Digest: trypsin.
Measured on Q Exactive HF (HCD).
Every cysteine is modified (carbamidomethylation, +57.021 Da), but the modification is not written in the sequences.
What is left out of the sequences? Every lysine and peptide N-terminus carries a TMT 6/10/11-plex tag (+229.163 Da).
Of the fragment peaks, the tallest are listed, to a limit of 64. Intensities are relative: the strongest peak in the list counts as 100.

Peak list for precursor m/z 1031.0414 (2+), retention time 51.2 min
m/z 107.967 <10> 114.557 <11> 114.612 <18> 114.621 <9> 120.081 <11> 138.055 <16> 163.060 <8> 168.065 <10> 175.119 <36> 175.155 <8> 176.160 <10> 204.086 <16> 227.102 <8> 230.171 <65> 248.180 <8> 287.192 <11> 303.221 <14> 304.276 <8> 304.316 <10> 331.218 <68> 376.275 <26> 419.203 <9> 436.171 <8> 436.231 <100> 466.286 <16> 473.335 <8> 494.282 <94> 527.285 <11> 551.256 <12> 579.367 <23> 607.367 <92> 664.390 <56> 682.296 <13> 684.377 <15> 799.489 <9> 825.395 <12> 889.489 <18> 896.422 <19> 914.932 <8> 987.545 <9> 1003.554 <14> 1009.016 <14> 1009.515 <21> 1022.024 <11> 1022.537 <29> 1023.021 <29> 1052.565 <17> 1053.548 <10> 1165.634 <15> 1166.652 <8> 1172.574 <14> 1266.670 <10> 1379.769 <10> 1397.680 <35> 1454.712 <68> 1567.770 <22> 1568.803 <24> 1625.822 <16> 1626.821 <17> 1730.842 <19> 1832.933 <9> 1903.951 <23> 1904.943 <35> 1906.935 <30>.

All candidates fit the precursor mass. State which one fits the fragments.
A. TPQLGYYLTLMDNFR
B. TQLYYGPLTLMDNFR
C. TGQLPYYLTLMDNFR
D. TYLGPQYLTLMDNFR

Answer: D, TYLGPQYLTLMDNFR.

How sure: high, 99%
Matched peaks:
  436.231 y3
  494.282 b2
  607.367 b3
  331.218 b1
  1454.712 y12
  230.171 intact tag
  664.390 b4
  175.119 y1
  1397.680 y11
  1022.537 parent-NH3++
  579.367 a3
  1567.770 y13
  1009.515 y8
  896.422 y7
  1730.842 y14
  889.489 b6
  1626.821 b12 M+1
  1052.565 b7
  466.286 a2
  1625.822 b12
  1165.634 b8
  1172.574 y9
  303.221 a1
  682.296 y5
  551.256 y4
  1022.024 parent-H2O++
  120.081 F immonium
  1266.670 b9
  1379.769 b10
  419.203 y3-NH3